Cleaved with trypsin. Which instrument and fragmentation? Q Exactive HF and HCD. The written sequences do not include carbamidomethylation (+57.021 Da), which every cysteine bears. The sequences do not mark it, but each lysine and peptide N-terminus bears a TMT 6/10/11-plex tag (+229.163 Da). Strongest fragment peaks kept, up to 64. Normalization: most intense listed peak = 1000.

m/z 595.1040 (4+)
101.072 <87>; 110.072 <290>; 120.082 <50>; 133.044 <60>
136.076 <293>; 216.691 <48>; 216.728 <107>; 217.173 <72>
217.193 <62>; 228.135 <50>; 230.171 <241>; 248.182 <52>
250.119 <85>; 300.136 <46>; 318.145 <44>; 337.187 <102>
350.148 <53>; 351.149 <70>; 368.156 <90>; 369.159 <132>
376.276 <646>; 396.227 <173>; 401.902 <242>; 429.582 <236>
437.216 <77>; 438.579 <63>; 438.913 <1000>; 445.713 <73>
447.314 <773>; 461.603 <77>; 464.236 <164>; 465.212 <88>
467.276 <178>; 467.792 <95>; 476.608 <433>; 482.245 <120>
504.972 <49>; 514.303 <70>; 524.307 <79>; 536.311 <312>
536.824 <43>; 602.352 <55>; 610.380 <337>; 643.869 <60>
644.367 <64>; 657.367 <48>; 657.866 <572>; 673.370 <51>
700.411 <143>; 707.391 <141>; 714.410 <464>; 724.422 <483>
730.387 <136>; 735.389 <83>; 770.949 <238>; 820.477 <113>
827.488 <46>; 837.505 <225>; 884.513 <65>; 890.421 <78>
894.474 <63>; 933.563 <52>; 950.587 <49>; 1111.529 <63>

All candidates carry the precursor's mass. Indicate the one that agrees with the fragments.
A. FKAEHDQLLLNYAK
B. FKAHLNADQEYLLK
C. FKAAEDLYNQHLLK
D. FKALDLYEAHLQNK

Candidate A. Matched b and y ion counts: 17 for A, 1 for B, 1 for C and 2 for D.

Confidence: secure, 99%
Peak annotations:
ion	m/z
b7+++	438.913
y2	447.314
y1	376.276
b7++	657.866
y4	724.422
b8++	714.410
b8+++	476.608
y3	610.380
imm. Y	136.076
imm. H	110.072
whole tag	230.171
b9++	770.949
y5	837.505
b6+++	396.227
y4-NH3	707.391
y5-NH3	820.477
b4++	467.792
imm. Q	101.072
b9+++	514.303
b11++	884.513
b12+++	644.367
y6-NH3	933.563
imm. F	120.082
internal-LN	228.135
y6	950.587
b10++	827.488